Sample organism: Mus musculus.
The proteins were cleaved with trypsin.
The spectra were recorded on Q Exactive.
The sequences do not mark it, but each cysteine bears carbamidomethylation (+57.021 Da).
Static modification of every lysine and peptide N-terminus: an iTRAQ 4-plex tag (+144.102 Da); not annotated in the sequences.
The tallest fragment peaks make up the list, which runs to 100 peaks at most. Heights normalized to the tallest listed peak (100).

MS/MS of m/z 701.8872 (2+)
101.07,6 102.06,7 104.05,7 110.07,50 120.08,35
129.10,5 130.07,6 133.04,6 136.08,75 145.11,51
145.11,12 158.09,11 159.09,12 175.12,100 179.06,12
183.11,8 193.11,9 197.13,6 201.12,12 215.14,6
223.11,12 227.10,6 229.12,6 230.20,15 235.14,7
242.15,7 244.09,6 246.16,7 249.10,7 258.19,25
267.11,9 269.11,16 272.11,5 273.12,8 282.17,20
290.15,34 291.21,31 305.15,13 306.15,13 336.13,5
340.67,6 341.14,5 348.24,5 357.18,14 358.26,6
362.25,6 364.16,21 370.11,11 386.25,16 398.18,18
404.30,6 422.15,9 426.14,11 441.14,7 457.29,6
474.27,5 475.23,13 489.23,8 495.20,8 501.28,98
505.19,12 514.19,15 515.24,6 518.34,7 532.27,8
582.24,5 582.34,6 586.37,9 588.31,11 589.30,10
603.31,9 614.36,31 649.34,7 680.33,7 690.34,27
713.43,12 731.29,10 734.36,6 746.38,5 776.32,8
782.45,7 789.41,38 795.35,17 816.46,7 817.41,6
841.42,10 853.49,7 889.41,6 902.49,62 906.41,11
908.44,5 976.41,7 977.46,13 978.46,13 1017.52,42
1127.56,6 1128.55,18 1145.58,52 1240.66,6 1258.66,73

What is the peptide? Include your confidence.
LQDIVSALEDR (confidence 99%)

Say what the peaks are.
y(1) = 175.12, y(2) = 290.15, y(4) = 532.27, y(5) = 603.31, y(6) = 690.34, y(7) = 789.41, y(8) = 902.49, y(9) = 1017.52, y(10) = 1145.58, b(1) = 258.19, b(2) = 386.25, b(3) = 501.28, b(4) = 614.36, b(5) = 713.43, y(1)-NH3 = 158.09, y(2)-NH3 = 273.12, y(4)-NH3 = 515.24, y(10)-H2O = 1127.56, y(10)-NH3 = 1128.55, b(6)-H2O = 782.45, b(7)-H2O = 853.49, a(1) = 230.20, a(2) = 358.26, a(4) = 586.37, int(DI-CO) = 201.12, int(DI) = 229.12, int(QD) = 244.09, int(QDI) = 357.18, imm. Q = 101.07, imm. E = 102.06, cleaved tag = 145.11

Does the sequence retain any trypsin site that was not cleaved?
Missed sites: 0.

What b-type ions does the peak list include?
b1, b2, b3, b4 and b5.